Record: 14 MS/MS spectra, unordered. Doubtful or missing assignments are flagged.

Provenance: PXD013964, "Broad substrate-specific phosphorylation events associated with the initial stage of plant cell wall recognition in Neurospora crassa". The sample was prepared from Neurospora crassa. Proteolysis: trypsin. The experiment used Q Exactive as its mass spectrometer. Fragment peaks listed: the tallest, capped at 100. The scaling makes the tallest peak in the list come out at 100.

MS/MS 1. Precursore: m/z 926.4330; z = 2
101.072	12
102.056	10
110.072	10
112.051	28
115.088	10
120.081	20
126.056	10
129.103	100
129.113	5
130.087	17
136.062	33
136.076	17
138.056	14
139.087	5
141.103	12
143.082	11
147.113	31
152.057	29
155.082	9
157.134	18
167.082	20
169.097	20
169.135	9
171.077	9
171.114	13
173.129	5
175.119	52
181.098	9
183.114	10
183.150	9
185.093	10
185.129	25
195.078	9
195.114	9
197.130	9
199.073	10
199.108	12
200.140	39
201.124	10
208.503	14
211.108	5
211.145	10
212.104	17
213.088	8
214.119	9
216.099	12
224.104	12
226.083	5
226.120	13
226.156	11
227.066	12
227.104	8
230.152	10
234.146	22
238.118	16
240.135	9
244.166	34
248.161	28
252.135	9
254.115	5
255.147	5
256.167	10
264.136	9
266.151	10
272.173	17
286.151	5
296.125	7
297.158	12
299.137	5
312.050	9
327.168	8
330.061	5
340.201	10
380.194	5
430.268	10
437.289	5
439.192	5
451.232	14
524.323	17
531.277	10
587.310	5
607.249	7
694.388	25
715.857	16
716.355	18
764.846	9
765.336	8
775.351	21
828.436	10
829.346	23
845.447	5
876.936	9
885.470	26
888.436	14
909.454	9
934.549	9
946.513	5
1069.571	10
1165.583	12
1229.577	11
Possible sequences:
#1 AIAKAS(ph)PPM(ox)LPADEDTK as its M+1 isotope - 0.99
Explained peaks:
ion	m/z
y1	147.11
y2	248.16
y7	775.35
y8	888.44
y11	1229.58
b2	185.13
b3	256.17
y1-H2O	129.10
y1-NH3	130.09
y2-H2O	230.15
y11-CH4SO	1165.58
b5-H2O	437.29
b6-H3PO4	524.32
a2	157.13
immonium E	102.06

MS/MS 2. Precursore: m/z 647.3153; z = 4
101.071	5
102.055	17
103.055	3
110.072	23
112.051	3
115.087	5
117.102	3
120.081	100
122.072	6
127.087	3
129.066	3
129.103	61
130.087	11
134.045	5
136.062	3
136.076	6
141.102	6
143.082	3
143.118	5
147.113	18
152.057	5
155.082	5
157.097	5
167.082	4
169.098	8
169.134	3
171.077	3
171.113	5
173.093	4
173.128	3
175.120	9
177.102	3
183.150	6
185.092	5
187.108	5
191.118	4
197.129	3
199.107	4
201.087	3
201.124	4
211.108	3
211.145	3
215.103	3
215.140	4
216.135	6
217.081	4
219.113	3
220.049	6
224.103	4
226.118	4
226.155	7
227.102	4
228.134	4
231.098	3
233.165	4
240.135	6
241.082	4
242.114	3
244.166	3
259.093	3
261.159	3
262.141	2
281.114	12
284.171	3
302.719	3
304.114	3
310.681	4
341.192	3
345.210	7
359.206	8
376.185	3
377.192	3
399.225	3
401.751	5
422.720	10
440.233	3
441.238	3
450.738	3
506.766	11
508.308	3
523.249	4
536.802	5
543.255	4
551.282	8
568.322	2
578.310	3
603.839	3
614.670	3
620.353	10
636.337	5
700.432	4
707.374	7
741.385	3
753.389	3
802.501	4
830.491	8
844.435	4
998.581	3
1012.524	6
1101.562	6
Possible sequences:
#1 SPGFGPPLEAAFSKPPPS(ph)PGFGAHR as its M+1 isotope - 0.40
Explained peaks:
ion	m/z
y1	175.12
y4	440.23
y7	741.39
b2	185.09
b3	242.11
b6	543.26
b8	753.39
y11-H3PO4	1101.56
y11-H3PO4^2+	551.28
b2-H2O	167.08
b3-H2O	224.10
a2	157.10
immonium E	102.06
immonium H	110.07
immonium F	120.08

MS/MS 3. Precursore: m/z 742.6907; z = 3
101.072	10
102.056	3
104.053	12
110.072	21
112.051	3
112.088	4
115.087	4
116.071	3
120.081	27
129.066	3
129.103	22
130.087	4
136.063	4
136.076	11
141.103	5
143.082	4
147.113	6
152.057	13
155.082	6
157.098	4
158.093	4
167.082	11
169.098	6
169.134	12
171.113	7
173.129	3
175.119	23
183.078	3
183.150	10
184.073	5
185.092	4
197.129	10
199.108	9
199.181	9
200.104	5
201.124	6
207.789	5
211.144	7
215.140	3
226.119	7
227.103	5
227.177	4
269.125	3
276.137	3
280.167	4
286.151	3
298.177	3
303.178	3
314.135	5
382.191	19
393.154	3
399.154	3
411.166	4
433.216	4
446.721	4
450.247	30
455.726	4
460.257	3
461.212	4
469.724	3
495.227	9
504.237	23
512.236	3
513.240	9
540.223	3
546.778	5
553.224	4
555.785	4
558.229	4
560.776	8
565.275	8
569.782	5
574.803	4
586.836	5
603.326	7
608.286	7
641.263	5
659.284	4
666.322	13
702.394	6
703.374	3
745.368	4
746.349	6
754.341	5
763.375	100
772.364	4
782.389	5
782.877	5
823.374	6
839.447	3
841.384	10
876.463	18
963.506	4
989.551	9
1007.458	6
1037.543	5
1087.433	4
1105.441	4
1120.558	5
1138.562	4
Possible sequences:
#1 ESHGFTLS(ph)PSLLIPTDFQR as its M+1 isotope - 0.98
Explained peaks:
ion	m/z
y1	175.12
y2	303.18
y3	450.25
y4	565.28
y5	666.32
y6	763.38
y6^2+	382.19
y7	876.46
y8	989.55
b4	411.17
b5	558.23
b6	659.28
b7	772.36
y1-NH3	158.09
y2-NH3	286.15
y3-NH3	433.22
y6-H2O	745.37
y6-NH3	746.35
b4-H2O	393.15
b5-H2O	540.22
b6-H2O	641.26
b8-H3PO4	841.38
b9-H3PO4^2+	469.72
b10-H2O	1105.44
b10-H3PO4^2+	513.24
b10-H2O^2+	553.22
b11-H3PO4	1138.56
b11-H3PO4^2+	569.78
a1	102.06
int. PS-CO	157.10
int. PS-H2O	167.08
int. PT-CO	171.11
int. SL-CO	173.13
int. IP-CO	183.15
int. PS	185.09
int. TL-H2O	197.13
int. PT	199.11
int. LL-CO	199.18
int. SL	201.12
int. IP	211.14
int. TL	215.14
int. LL	227.18
int. FQ	276.14
int. PSL-H2O	280.17
int. PSL	298.18
int. PTD	314.14
immonium Q	101.07
immonium H	110.07
immonium R-NH3	112.09
immonium F	120.08

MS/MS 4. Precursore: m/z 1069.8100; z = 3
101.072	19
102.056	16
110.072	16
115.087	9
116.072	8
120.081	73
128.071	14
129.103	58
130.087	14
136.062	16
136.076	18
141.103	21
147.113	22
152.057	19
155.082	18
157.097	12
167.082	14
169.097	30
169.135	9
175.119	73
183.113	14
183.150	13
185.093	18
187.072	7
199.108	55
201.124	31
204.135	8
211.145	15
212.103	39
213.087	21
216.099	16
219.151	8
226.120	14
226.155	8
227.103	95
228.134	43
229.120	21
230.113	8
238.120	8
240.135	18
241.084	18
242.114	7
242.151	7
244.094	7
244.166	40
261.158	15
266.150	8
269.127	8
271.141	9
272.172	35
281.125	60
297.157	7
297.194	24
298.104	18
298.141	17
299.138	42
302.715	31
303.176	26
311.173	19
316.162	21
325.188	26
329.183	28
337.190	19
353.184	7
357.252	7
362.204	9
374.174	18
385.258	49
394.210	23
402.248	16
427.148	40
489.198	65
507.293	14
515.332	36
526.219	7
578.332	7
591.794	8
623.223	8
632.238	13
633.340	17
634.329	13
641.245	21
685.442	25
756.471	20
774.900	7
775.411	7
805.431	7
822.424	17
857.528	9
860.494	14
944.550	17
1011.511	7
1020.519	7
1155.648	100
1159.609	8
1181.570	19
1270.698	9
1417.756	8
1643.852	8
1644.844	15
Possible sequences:
#1 QTT(ph)M(ox)MSNASDDTAIPEFDPNSTAGILVQR as its M+1 isotope - 0.35
#2 QTTM(ox)MS(ph)NASDDTAIPEFDPNSTAGILVQR as its M+1 isotope - 0.30
#3 QTTMM(ox)SNAS(ph)DDTAIPEFDPNSTAGILVQR as its M+1 isotope - 0.10
#4 QTTM(ox)MSNAS(ph)DDTAIPEFDPNSTAGILVQR as its M+1 isotope - 0.05
Explained peaks for the first candidate:
ion	m/z
y1	175.12
y2	303.18
y3	402.25
y4	515.33
y6	685.44
y7	756.47
y8	857.53
y9	944.55
y11	1155.65
y11^2+	578.33
y12	1270.70
y13	1417.76
y15	1643.85
y15^2+	822.42
b2	230.11
b2-H2O	212.10
b2-NH3	213.09
a1	101.07
int. AGI	242.15
int. PNS-H2O	281.13
int. PNS	299.14
int. PEF	374.17
int. PEFD	489.20
immonium E	102.06
immonium F	120.08
y15 13C	1644.84

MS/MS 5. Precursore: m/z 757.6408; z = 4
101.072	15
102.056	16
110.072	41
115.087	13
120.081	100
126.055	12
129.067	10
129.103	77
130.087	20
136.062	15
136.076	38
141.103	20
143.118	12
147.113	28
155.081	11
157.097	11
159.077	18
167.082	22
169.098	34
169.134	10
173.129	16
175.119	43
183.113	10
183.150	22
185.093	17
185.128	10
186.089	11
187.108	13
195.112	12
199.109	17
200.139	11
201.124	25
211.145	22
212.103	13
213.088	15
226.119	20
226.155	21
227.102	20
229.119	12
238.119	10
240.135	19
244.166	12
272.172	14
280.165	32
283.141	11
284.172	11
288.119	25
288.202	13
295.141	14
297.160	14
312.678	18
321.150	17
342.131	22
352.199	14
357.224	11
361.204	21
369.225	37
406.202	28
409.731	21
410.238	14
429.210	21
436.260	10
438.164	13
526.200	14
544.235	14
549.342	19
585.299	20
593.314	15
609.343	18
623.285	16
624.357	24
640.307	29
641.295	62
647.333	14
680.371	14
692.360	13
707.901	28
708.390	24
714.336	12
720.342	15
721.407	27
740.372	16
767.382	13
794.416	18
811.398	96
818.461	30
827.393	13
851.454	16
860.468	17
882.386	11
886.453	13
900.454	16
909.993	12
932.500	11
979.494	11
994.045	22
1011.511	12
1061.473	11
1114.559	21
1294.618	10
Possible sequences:
#1 TRVPS(ph)LPSSAGRPATATSVVSIPESEPPR as its M+1 isotope - 0.50
#2 TRVPSLPS(ph)SAGRPATATSVVSIPESEPPR as its M+1 isotope - 0.15
#3 T(ph)RVPSLPSSAGRPATATSVVSIPESEPPR as its M+1 isotope - 0.10
#4 TRVPSLPSS(ph)AGRPATATSVVSIPESEPPR as its M+1 isotope - 0.10
Explained peaks for the first candidate:
ion	m/z
y1	175.12
y2	272.17
y3	369.23
y5	585.30
y6	714.34
y7	811.40
y7^2+	406.20
y9	1011.51
b3	357.22
y3-NH3	352.20
b18-H3PO4^2+	860.47
b19-H3PO4^2+	909.99
immonium E	102.06

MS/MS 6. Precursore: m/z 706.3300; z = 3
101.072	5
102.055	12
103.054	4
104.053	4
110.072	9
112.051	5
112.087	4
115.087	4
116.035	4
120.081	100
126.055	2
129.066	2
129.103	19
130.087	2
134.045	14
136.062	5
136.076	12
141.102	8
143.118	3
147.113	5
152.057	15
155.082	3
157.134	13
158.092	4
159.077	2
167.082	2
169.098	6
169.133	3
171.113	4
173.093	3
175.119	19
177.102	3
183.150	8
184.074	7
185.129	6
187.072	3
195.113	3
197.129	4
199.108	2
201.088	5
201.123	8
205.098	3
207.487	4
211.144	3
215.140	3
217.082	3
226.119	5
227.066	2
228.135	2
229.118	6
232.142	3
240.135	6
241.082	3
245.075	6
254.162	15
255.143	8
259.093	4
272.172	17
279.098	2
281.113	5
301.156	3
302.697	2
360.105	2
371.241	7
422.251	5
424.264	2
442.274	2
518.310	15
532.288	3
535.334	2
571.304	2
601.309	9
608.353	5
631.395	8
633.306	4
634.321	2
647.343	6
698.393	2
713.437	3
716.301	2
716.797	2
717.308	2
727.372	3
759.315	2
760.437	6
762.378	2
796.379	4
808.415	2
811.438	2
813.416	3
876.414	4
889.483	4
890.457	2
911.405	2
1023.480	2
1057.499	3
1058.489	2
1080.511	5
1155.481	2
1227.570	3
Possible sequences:
#1 RPS(ph)VLYDEDAEEIFVPR as its M+2 isotope - 0.99
Explained peaks:
ion	m/z
y1	175.12
y2	272.17
y3	371.24
y4	518.31
y5	631.40
y6	760.44
y7	889.48
b2	254.16
b6	796.38
b7	911.41
b9	1155.48
y1-NH3	158.09
y2-NH3	255.14
b4-H3PO4	422.25
b5-H3PO4	535.33
b9-H3PO4	1057.50
int. DA-CO	159.08
int. VP-CO	169.13
int. AE-CO	173.09
int. DA	187.07
int. VP	197.13
int. AE	201.09
int. EE-H2O	241.08
int. EE	259.09
int. YD	279.10
int. DED	360.11
immonium E	102.06
immonium R-NH3	112.09
immonium F	120.08
immonium Y	136.08

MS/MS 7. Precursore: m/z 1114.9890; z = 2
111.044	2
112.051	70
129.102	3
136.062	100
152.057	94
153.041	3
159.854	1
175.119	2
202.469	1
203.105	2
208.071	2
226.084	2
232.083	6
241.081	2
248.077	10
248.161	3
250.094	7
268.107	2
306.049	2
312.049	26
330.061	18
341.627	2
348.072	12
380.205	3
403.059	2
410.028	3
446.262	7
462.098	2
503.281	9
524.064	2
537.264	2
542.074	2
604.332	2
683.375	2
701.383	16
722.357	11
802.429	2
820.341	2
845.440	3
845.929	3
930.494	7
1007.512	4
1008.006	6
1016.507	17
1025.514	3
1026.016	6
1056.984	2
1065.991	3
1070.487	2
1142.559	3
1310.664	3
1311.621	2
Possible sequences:
#1 TTAS(ph)PRGS(ph)PAPDGATPTGPTTK as its M+1 isotope - 0.55
#2 T(ph)TASPRGS(ph)PAPDGATPTGPTTK as its M+1 isotope - 0.20
#3 TT(ph)ASPRGS(ph)PAPDGATPTGPTTK as its M+1 isotope - 0.05
#4 T(ph)TAS(ph)PRGSPAPDGATPTGPTTK as its M+1 isotope - 0.05
Explained peaks for the first candidate:
ion	m/z
y2	248.16
y4	446.26
y5	503.28
y6	604.33
y7	701.38
y8	802.43
y10	930.49
y12	1142.56
y14	1310.66
b2	203.11
y1-H2O	129.10
y7-H2O	683.38
y18-H3PO4^2+	845.44
b8-H3PO4	820.34

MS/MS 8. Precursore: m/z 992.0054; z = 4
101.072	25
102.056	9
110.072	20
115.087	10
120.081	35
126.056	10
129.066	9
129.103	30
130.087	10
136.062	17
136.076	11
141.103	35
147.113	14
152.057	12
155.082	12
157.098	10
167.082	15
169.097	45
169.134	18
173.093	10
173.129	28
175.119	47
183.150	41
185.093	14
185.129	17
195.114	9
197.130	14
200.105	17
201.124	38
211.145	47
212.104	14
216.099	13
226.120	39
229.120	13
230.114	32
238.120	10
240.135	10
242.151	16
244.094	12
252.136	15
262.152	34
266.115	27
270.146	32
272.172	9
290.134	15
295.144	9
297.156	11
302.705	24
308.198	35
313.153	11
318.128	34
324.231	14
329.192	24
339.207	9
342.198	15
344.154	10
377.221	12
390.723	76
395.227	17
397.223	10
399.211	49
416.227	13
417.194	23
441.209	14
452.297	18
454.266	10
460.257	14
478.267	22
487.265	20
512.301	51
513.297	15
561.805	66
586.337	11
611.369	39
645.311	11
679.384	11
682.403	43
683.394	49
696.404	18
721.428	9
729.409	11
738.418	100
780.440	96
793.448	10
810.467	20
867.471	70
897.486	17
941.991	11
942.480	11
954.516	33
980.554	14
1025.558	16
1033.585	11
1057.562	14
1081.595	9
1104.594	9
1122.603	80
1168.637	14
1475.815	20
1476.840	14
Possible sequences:
#1 MWVVESAS(ph)PSPSAPATPLLQASSLPPLSTLSPPVASPGR as its M+2 isotope - 0.55
#2 MWVVESASPS(ph)PSAPATPLLQASSLPPLSTLSPPVASPGR as its M+2 isotope - 0.15
#3 MWVVES(ph)ASPSPSAPATPLLQASSLPPLSTLSPPVASPGR as its M+2 isotope - 0.10
Explained peaks for the first candidate:
ion	m/z
y1	175.12
y3	329.19
y4	416.23
y5	487.27
y6	586.34
y7	683.39
y7^2+	342.20
y8	780.44
y8^2+	390.72
y9	867.47
y10	980.55
y11	1081.60
y12	1168.64
y15	1475.82
y15^2+	738.42
b2	318.13
b3	417.19
b5	645.31
y4-NH3^2+	200.11
y15-H2O^2+	729.41
a2	290.13
int. APA	240.14
int. PAT-H2O	252.14
int. PAT	270.15
int. LPP	308.20
int. ASPG	313.15
int. PLL	324.23
int. SLPP	395.23
immonium Q	101.07
immonium E	102.06

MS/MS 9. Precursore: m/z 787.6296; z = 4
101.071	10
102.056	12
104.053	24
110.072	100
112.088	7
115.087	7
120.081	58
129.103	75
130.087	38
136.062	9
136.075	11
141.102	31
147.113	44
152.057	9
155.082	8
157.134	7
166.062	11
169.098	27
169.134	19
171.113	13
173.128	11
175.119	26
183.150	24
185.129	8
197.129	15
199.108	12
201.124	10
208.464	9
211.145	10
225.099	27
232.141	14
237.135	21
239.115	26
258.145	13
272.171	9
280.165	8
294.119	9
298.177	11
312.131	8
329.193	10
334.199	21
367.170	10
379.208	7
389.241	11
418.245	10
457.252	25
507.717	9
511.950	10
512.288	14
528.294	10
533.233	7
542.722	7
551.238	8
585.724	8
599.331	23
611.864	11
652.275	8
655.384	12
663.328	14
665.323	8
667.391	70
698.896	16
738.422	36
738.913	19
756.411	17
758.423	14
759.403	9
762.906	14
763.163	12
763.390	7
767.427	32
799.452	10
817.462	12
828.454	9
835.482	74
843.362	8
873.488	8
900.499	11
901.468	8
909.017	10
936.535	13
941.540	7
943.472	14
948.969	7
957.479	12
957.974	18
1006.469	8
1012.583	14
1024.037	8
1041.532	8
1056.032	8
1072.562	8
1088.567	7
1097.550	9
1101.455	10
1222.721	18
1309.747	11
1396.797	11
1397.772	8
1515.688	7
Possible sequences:
#1 S(ph)DSVRGGSDNGSMALVHSSPIALARPDLEK as its M+1 isotope - 0.60
#2 SDS(ph)VRGGSDNGSMALVHSSPIALARPDLEK as its M+1 isotope - 0.25
#3 SDSVRGGS(ph)DNGSMALVHSSPIALARPDLEK as its M+1 isotope - 0.15
Explained peaks for the first candidate:
ion	m/z
y1	147.11
y3	389.24
y6^2+	379.21
y7	828.45
y8	941.54
y9	1012.58
y11	1222.72
y11^2+	611.86
y12	1309.75
y12^2+	655.38
y13	1396.80
y13^2+	698.90
y14^2+	767.43
y14^3+	511.95
y16^2+	873.49
y17^2+	909.02
y1-H2O	129.10
y1-NH3	130.09
y2-H2O	258.15
y14-H2O^2+	758.42
y17-NH3^2+	900.50
b9-H3PO4	843.36
b11-H3PO4^2+	507.72
b12-H3PO4	1101.46
b12-H3PO4^2+	551.24
b14-H3PO4^2+	652.28
b16-H3PO4	1515.69
int. SPI-H2O	280.17
int. HSS-H2O	294.12
int. SPI	298.18
int. HSS	312.13
immonium E	102.06
immonium M	104.05
immonium H	110.07
immonium R-NH3	112.09
y14^3+ 13C	512.29

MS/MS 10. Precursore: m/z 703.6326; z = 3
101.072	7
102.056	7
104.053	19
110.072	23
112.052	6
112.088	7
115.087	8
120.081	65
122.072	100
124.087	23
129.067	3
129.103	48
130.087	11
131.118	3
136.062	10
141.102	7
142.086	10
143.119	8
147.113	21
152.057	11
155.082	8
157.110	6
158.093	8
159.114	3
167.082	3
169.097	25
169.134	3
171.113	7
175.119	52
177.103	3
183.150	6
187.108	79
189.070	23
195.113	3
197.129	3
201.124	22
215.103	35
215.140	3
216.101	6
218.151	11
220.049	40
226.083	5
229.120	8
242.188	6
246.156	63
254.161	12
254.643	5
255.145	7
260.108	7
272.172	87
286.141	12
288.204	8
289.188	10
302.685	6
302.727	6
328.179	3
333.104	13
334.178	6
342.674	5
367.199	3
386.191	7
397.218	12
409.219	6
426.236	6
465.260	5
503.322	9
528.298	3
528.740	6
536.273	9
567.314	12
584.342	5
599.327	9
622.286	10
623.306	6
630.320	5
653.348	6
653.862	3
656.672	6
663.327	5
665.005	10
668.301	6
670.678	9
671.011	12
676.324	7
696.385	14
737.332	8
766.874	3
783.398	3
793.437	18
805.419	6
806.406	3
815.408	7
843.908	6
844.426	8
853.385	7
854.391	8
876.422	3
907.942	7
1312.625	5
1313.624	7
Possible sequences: unidentified

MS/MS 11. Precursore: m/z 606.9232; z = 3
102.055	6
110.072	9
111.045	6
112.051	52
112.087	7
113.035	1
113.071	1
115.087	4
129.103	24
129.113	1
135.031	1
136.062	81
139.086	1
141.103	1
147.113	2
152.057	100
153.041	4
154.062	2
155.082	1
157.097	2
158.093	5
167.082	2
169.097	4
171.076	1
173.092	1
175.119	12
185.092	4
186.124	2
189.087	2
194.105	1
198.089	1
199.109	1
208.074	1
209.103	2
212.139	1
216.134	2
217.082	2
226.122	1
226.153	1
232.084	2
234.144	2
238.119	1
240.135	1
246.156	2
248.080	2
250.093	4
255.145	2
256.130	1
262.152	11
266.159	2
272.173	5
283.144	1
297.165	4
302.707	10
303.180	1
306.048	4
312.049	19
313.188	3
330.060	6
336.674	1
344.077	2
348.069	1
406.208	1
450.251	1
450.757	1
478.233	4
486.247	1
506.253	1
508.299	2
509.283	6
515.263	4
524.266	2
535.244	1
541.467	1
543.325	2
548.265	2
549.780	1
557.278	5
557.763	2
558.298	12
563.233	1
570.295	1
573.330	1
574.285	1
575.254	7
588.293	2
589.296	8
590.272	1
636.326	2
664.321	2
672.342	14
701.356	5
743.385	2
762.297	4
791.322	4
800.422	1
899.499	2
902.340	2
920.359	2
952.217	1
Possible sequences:
#1 KAATSGGAGVEDS(ph)ETDSR as its M+1 isotope - 0.60
#2 KAATSGGAGVEDSET(ph)DSR as its M+1 isotope - 0.05
Explained peaks for the first candidate:
ion	m/z
y1	175.12
y2	262.15
y4	478.23
b9	701.36
b10	800.42
y1-NH3	158.09
y7-H3PO4	791.32
y8-H3PO4	920.36
immonium E	102.06
immonium R-NH3	112.09
immonium R	129.11

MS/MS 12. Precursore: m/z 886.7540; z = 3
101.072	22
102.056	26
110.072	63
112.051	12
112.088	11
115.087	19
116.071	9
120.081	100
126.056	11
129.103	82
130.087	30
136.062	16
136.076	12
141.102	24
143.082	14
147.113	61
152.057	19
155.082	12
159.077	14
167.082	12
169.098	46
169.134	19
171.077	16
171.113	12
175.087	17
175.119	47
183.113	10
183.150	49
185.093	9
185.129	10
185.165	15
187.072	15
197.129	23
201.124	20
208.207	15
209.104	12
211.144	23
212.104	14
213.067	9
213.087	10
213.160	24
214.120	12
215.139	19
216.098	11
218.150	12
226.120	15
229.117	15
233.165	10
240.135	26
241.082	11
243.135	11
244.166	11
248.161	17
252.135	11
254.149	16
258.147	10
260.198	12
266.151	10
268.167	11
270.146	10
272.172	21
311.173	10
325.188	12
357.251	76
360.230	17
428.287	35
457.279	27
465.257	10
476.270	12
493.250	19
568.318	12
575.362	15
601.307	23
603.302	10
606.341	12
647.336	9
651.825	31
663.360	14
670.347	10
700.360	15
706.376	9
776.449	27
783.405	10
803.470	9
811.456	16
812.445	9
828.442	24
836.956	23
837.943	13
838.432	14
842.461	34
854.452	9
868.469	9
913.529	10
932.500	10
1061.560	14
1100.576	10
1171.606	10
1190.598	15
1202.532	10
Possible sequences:
#1 EKVS(ph)VEVESTGEIEEEDLFAPLK as its M+1 isotope - 0.85
Explained peaks:
ion	m/z
y1	147.11
y2	260.20
y3	357.25
y4	428.29
y5	575.36
y7	803.47
y8	932.50
y9	1061.56
y10	1190.60
b2	258.15
y1-H2O	129.10
y1-NH3	130.09
b2-H2O	240.14
a1	102.06
immonium F	120.08

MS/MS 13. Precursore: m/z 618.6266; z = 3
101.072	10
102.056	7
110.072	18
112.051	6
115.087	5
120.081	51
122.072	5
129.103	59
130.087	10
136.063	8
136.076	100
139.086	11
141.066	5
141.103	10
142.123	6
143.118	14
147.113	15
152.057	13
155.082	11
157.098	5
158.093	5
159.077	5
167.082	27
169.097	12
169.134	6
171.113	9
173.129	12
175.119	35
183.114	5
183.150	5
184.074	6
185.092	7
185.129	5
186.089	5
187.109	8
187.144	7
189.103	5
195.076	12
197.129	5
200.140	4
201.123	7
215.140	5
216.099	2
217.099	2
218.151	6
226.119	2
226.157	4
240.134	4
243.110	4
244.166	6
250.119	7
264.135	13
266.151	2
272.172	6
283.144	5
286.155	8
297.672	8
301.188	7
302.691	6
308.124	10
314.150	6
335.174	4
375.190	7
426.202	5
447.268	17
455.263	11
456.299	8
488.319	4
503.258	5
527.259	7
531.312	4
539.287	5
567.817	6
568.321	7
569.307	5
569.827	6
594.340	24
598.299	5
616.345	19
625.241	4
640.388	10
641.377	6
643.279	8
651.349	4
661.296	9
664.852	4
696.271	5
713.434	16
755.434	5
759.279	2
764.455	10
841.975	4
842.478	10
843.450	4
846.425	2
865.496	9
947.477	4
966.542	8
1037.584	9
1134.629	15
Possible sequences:
#1 SGYFS(ph)PPATTGIFGSKR as its M+1 isotope - 0.90
#2 S(ph)GYFSPPATTGIFGSKR as its M+1 isotope - 0.05
Explained peaks for the first candidate:
ion	m/z
y1	175.12
y4	447.27
y5	594.34
y5^2+	297.67
y7	764.46
y8	865.50
y9	966.54
y10	1037.58
y11	1134.63
y11^2+	567.82
y12^2+	616.35
b3	308.12
y1-NH3	158.09
int. PPA	266.15
immonium F	120.08
immonium Y	136.08
y11^2+ 13C	568.32

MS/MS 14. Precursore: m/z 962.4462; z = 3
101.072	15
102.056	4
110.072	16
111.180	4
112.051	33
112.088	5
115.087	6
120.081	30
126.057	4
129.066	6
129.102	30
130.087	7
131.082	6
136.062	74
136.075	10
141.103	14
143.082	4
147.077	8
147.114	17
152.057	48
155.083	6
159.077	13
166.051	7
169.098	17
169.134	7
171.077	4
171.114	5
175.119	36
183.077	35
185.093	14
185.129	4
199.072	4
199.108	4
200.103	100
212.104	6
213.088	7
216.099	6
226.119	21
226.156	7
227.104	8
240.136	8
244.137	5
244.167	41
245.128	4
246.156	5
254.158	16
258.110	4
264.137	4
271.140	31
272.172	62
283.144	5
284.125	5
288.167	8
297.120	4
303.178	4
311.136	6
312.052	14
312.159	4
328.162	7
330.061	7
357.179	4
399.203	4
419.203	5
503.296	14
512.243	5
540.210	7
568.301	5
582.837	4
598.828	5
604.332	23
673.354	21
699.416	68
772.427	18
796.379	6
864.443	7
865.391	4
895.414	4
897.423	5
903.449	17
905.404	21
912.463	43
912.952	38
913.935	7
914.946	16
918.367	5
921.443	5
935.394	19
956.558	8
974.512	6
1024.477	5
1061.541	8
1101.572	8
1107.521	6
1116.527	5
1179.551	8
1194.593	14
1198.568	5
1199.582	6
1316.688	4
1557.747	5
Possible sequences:
#1 AQAQPDVEPERVEQPGEAT(ph)PAPTSTAK as its M+1 isotope - 0.75
Explained peaks:
ion	m/z
y1	147.11
y6	604.33
y8	772.43
y10	1024.48
b2	200.10
b3	271.14
b4	399.20
y1-H2O	129.10
y1-NH3	130.09
y19-H3PO4^2+	974.51
y23-H3PO4^2+	1194.59
b2-NH3	183.08
immonium Q	101.07
immonium E	102.06
immonium R-NH3	112.09